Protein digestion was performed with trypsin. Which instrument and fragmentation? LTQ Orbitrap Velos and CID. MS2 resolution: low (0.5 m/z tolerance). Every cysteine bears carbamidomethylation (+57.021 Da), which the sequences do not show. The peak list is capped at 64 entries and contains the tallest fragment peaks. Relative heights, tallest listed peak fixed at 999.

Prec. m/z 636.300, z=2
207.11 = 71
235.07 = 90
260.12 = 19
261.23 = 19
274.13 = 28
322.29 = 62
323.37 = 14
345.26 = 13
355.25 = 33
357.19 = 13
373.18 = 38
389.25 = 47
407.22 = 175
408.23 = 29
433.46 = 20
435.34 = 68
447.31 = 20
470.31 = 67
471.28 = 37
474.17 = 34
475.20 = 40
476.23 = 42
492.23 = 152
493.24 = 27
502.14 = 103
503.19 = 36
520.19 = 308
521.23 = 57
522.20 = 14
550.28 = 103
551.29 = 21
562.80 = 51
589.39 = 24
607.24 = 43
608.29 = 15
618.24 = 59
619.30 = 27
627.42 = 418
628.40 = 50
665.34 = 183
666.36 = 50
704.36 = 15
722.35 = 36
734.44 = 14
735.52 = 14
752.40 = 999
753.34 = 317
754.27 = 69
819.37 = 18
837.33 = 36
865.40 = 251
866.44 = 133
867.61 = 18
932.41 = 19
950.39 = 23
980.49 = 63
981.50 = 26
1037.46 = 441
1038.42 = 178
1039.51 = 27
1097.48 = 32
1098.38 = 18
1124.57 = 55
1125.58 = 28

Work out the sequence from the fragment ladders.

Precursor m/z 636.300, charge 2+, neutral mass 1270.585 Da.

From the C-terminus, the y series, with water plus one proton (19.018) as its origin:
y2 322.29: +303.27 = a gap that fits F + R, or M(+15.99) + R (order open)
y3 435.34: +113.05 = L/I
y4 550.28: +114.94 = D
y5 665.34: +115.06 = D
y6 752.40: +87.06 = S
y7 865.40: +113.00 = L/I
y8 980.49: +115.09 = D
y9 1037.46: +56.97 = G
y10 1124.57: +87.11 = S
From the final y ion to the full peptide (MH+): 147.02 = F

b series from the N-terminal end, starting value H+ (1.007):
b2 235.07: +234.06 = a gap that fits A + Y, or F + S, or H + P, or M(+15.99) + S (order open)
b4 407.22: +172.15 = a gap that fits A + T, or D + G (order open)
b5 520.19: +112.97 = L/I
b6 607.24: +87.05 = S
b7 722.35: +115.11 = D
b8 837.33: +114.98 = D
b9 950.39: +113.06 = L/I
b10 1097.48: +147.09 = F
Spacing between the final b ion and MH+ minus water: 156.10 = R

Matched peptide: FSGDISDDLFR. Calculated mass: 1270.583 Da. Telling L from I takes more than these masses.

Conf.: secure, 99%
Fragment assignments: y6+ (752.40), y9+ (1037.46), parent-H2O++ (627.42), y6+ 13C (753.34), b5+ (520.19), y7+ (865.40), y5+ (665.34), y9+ 13C (1038.42), b4+ (407.22), a5+ (492.23), y7+ 13C (866.44), b5-H2O+ (502.14), y4+ (550.28), b2+ (235.07), a2+ (207.11), y3+ (435.34), y8+ (980.49), y2+ (322.29), b5+ 13C (521.23), y10+ (1124.57), y10++ (562.80), y5+ 13C (666.36), b4-H2O+ (389.25), b6+ (607.24), b5-H2O+ 13C (503.19), b7+ (722.35), b8+ (837.33), b10+ (1097.48), b4+ 13C (408.23), y10+ 13C (1125.58), b3-H2O+ (274.13), y8+ 13C (981.50), b6-H2O+ (589.39), b9+ (950.39), y4+ 13C (551.29), b9-H2O+ (932.41), b8-H2O+ (819.37), b10+ 13C (1098.38), b7-H2O+ (704.36), b6+ 13C (608.29)